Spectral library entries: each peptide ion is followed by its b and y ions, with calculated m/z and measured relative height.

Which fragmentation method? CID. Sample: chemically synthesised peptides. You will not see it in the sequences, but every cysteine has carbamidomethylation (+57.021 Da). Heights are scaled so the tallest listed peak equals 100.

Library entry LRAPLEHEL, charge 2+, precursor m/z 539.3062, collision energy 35
261.145	1	y2+
264.127	1	y4++
270.192	2	b2+
276.187	1	b5++
341.230	2	b3+
369.195	1	y6++
398.203	7	y3+
404.714	1	y7++
409.238	45	b7++
438.282	1	b4+
473.759	100	b8++
482.764	25	y8++
527.246	2	y4+
551.366	4	b5+
640.330	1	y5+
680.409	20	b6+
737.383	2	y6+
808.420	3	y7+
817.468	12	b7+
946.510	1	b8+
964.521	1	y8+

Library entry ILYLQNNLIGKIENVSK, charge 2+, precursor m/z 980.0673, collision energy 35
333.213	4	y3+
390.239	12	b3+
447.256	19	y4+
494.295	1	y9++
503.323	6	b4+
576.299	35	y5+
631.381	10	b5+
689.383	31	y6+
692.422	7	b12++
745.424	10	b6+
756.943	6	b13++
785.452	27	y14++
813.964	14	b14++
817.478	18	y7+
859.467	19	b7+
863.499	25	b15++
866.983	94	y15++
874.499	100	y8+
923.525	25	y16++
972.551	89	b8+
987.583	21	y9+
1085.635	24	b9+
1100.667	24	y10+
1142.657	10	b10+
1214.710	26	y11+
1270.752	12	b11+
1328.753	39	y12+
1383.836	27	b12+
1456.812	27	y13+
1512.878	23	b13+
1569.896	7	y14+
1626.921	5	b14+
1725.990	16	b15+
1732.959	3	y15+
1813.022	7	b16+

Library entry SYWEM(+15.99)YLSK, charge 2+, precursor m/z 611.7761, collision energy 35
234.145	13	y2+
251.103	17	b2+
329.167	1	y5++
347.229	5	y3+
437.182	9	b3+
486.728	100	y7++
510.292	10	y4+
566.225	5	b4+
568.260	4	y8++
657.328	13	y5+
713.260	5	b5+
786.370	34	y6+
876.323	4	b6+
972.450	98	y7+
989.407	22	b7+
1076.439	7	b8+

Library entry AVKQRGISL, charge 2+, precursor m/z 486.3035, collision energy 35
171.113	7	b2+
214.137	1	b4++
219.134	12	y2+
273.174	1	y5++
292.187	12	b5++
299.208	3	b3+
320.698	1	b6++
332.218	1	y3+
337.203	1	y6++
377.240	15	b7++
389.239	2	y4+
401.251	100	y7++
420.756	23	b8++
427.266	5	b4+
450.785	11	y8++
545.341	9	y5+
583.367	23	b5+
640.389	2	b6+
673.399	29	y6+
753.473	17	b7+
801.494	26	y7+
840.505	1	b8+
900.562	1	y8+

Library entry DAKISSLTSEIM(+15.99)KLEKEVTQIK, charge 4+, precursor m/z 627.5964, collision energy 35
187.071	1	b2+
245.155	3	y4++
258.145	1	b5++
260.197	3	y2+
282.508	1	y7+++
294.689	1	y5++
315.166	4	b3+
325.522	1	y8+++
358.203	2	b7++
359.211	1	y6++
363.217	1	y9+++
388.255	3	y3+
408.727	10	b8++
423.258	9	y7++
428.250	12	b4+
452.243	2	b9++
474.250	1	b13+++
489.303	17	y4+
492.622	12	y12+++
515.282	6	b5+
516.764	4	b10++
535.636	4	y13+++
544.322	9	y9++
554.959	2	b15+++
564.646	25	y14+++
573.306	3	b11++
588.372	21	y5+
597.657	9	b16+++
598.329	25	y15+++
602.314	28	b6+
608.369	29	y10++
636.024	5	y16+++
681.887	30	y11++
694.045	38	y18+++
707.377	5	b19+++
710.871	11	b13++
715.398	29	b7+
717.414	33	y6+
731.740	63	y19+++
738.429	57	y12++
750.063	8	b20+++
767.413	8	b14++
774.438	37	y20+++
787.758	7	b21+++
802.950	46	y13++
831.935	15	b15++
845.509	8	y7+
846.466	100	y14++
895.982	7	b16++
896.990	49	y15++
903.478	3	b9+
953.532	4	y16++
960.503	3	b17++
974.552	4	y8+
997.048	3	y17++
1010.038	1	b18++
1032.521	8	b10+
1040.564	7	y18++
1087.636	1	y9+
1097.106	1	y19++
1124.591	2	b20++
1145.605	1	b11+
1215.731	1	y10+
1292.640	1	b12+
1362.766	1	y11+
1420.735	1	b13+
1662.862	1	b15+

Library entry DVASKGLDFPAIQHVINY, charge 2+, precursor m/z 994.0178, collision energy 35
286.140	2	b3+
296.124	1	y2+
373.172	6	b4+
409.208	2	y3+
467.237	1	b9++
501.267	10	b5+
508.277	2	y4+
551.282	1	b11++
558.288	5	b6+
601.322	1	y10++
607.824	2	b12++
645.336	20	y5+
658.835	2	y11++
671.372	18	b7+
715.377	2	y12++
740.383	42	b14++
743.888	2	y13++
773.394	18	y6+
786.399	93	b8+
789.917	76	b15++
807.936	5	y14++
846.459	29	b16++
851.452	21	y15++
886.478	24	y7+
886.970	24	y16++
903.481	63	b17++
933.468	36	b9+
936.504	34	y17++
957.515	6	y8+
1030.520	2	b10+
1054.568	78	y9+
1101.557	10	b11+
1201.636	100	y10+
1214.642	27	b12+
1316.663	23	y11+
1342.700	23	b13+
1429.747	6	y12+
1479.759	7	b14+
1486.769	31	y13+
1578.828	7	b15+
1614.864	2	y14+
1691.911	1	b16+
1701.896	2	y15+
1772.933	1	y16+

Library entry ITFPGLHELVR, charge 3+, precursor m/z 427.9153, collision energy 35
175.119	1	y1+
194.139	1	y3++
215.139	19	b2+
274.187	1	y2+
327.190	1	y5++
362.207	1	b3+
383.716	1	b7++
383.732	1	y6++
387.271	1	y3+
412.243	2	y7++
448.237	1	b8++
459.260	1	b4+
460.769	28	y8++
504.779	1	b9++
516.282	1	b5+
516.314	1	y4+
534.303	100	y9++
554.313	1	b10++
584.827	60	y10++
629.366	1	b6+
653.373	1	y5+
766.425	1	b7+
766.457	1	y6+
823.478	1	y7+
895.467	1	b8+
920.531	1	y8+

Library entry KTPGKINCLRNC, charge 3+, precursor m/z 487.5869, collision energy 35
164.105	1	b3++
179.048	1	y1+
225.100	1	y3++
230.150	4	b2+
256.663	1	b5++
293.091	1	y2+
327.203	1	b3+
361.657	1	y5++
370.227	1	b7++
384.224	1	b4+
418.679	1	y6++
449.193	2	y3+
450.242	1	b8++
475.221	1	y7++
512.319	1	b5+
539.268	2	y8++
562.277	2	y4+
567.779	4	y9++
584.835	1	b10++
616.305	100	y10++
625.403	1	b6+
641.856	2	b11++
666.829	64	y11++
722.307	2	y5+
836.350	2	y6+
899.477	1	b8+
949.434	1	y7+
1077.529	1	y8+
1134.551	1	y9+
1168.662	1	b10+

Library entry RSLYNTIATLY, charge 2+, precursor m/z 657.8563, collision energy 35
244.140	1	b2+
295.165	26	y2+
317.669	1	b5++
357.224	3	b3+
368.193	1	b6++
396.213	14	y3+
424.735	6	b7++
460.253	7	b8++
467.250	26	y4+
510.777	33	b9++
520.288	5	b4+
567.319	100	b10++
580.334	10	y5+
634.331	15	b5+
681.382	5	y6+
735.378	12	b6+
795.425	2	y7+
848.462	49	b7+
919.500	43	b8+
958.488	4	y8+
1020.547	50	b9+
1071.572	1	y9+
1133.631	20	b10+

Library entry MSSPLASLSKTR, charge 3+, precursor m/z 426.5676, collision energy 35
175.119	1	y1+
219.080	6	b2+
246.150	1	y4++
276.167	1	y2+
302.692	1	y5++
306.112	1	b3+
381.727	2	y7++
403.165	1	b4+
438.269	3	y8++
486.795	18	y9++
491.294	1	y4+
516.249	1	b5+
530.311	64	y10++
552.292	1	b11++
573.828	100	y11++
587.286	1	b6+
604.378	1	y5+
674.318	1	b7+
691.410	1	y6+
762.447	1	y7+
875.531	1	y8+
972.584	1	y9+

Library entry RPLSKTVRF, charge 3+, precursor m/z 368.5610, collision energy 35
166.086	4	y1+
184.126	1	b3++
211.132	2	y3++
227.642	1	b4++
254.161	24	b2+
261.655	18	y4++
291.690	7	b5++
322.187	25	y2+
325.703	8	y5++
342.214	10	b6++
367.245	1	b3+
369.219	1	y6++
391.748	1	b7++
421.256	65	y3+
425.761	3	y7++
454.277	44	b4+
469.798	7	b8++
474.287	5	y8++
522.303	100	y4+
582.372	59	b5+
650.398	3	y5+
683.420	1	b6+
737.430	1	y6+
782.488	1	b7+
850.515	1	y7+
947.567	1	y8+

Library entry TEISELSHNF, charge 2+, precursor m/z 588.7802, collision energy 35
166.086	1	y1+
231.098	55	b2+
280.129	6	y2+
309.156	2	y5++
344.182	23	b3+
417.188	21	y3+
417.193	21	y7++
431.214	7	b4+
473.735	15	y8++
504.220	37	y4+
506.241	100	b9++
538.256	25	y9++
560.256	12	b5+
617.304	27	y5+
673.340	16	b6+
746.347	17	y6+
760.372	9	b7+
833.379	75	y7+
897.431	9	b8+
946.463	73	y8+
1011.474	17	b9+
1075.505	1	y9+